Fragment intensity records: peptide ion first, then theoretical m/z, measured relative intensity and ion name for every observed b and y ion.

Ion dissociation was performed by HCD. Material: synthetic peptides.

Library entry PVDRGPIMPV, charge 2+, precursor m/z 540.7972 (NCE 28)
```
197.128 [1.0] b2
215.139 [100.0] y2
311.669 [2.0] b6²⁺
346.180 [9.0] y3
368.211 [9.0] b7²⁺
433.731 [7.0] b8²⁺
468.257 [3.0] b4
482.258 [5.0] b9²⁺
735.415 [25.0] b7
866.455 [97.0] b8
884.466 [5.0] y8
983.534 [2.0] y9
```

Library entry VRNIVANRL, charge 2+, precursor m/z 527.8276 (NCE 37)
```
256.177 [21.4] b2
370.220 [14.3] b3
402.246 [7.1] y3
462.280 [28.6] b8²⁺
473.283 [42.8] y4
478.293 [14.3] y8²⁺
483.304 [35.7] b4
572.352 [78.6] y5
582.372 [57.1] b5
653.409 [35.7] b6
685.436 [35.7] y6
767.452 [50.0] b7
799.478 [100.0] y7
```

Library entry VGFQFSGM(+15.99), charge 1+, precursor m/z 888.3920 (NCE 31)
```
166.053 [38.0] y1
223.075 [91.0] y2
304.166 [48.0] b3
310.107 [67.0] y3
432.224 [54.0] b4
457.175 [100.0] y4
579.293 [47.0] b5
```

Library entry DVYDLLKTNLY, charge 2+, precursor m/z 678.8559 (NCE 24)
```
182.081 [100.0] y1
215.103 [44.4] b2
295.165 [33.3] y2
490.277 [22.2] y8²⁺
493.193 [22.2] b4
531.777 [22.2] b9²⁺
571.808 [33.3] y9²⁺
588.319 [77.8] b10²⁺
606.277 [33.3] b5
638.351 [55.6] y5
719.361 [22.2] b6
751.435 [55.6] y6
864.519 [22.2] y7
948.504 [11.1] b8
979.546 [44.4] y8
1062.547 [66.7] b9
1142.609 [44.4] y9
1175.631 [44.4] b10
```

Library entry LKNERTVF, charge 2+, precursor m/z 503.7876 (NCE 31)
```
166.086 [8.0] y1
242.186 [5.0] b2
356.229 [2.0] b3
371.714 [2.0] b6²⁺
421.248 [5.0] b7²⁺
447.246 [23.0] y7²⁺
522.303 [5.0] y4
651.346 [10.0] y5
742.421 [2.0] b6
765.389 [100.0] y6
841.489 [3.0] b7
893.484 [10.0] y7
```

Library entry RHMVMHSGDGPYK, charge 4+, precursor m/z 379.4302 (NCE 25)
```
147.113 [18.0] y1
147.587 [18.0] b2²⁺
204.118 [2.0] y3²⁺
213.108 [6.0] b3²⁺
232.629 [1.0] y4²⁺
262.642 [5.0] b4²⁺
264.797 [9.0] b6³⁺
293.807 [4.0] b7³⁺
294.167 [30.0] b2
310.176 [6.0] y2
312.815 [4.0] b8³⁺
328.162 [3.0] b5²⁺
351.157 [11.0] b9³⁺
362.169 [5.0] y7²⁺
370.164 [25.0] b10³⁺
396.691 [11.0] b6²⁺
402.515 [1.0] b11³⁺
407.229 [8.0] y3
425.208 [9.0] b3
430.698 [9.0] y8²⁺
440.207 [4.0] b7²⁺
464.250 [25.0] y4
468.718 [3.0] b8²⁺
496.219 [9.0] y9²⁺
524.276 [8.0] b4
526.232 [10.0] b9²⁺
554.742 [100.0] b10²⁺
579.277 [9.0] y5
603.269 [2.0] b11²⁺
611.273 [5.0] y11²⁺
636.299 [18.0] y6
655.317 [20.0] b5
723.331 [14.0] y7
792.376 [2.0] b6
860.390 [5.0] y8
```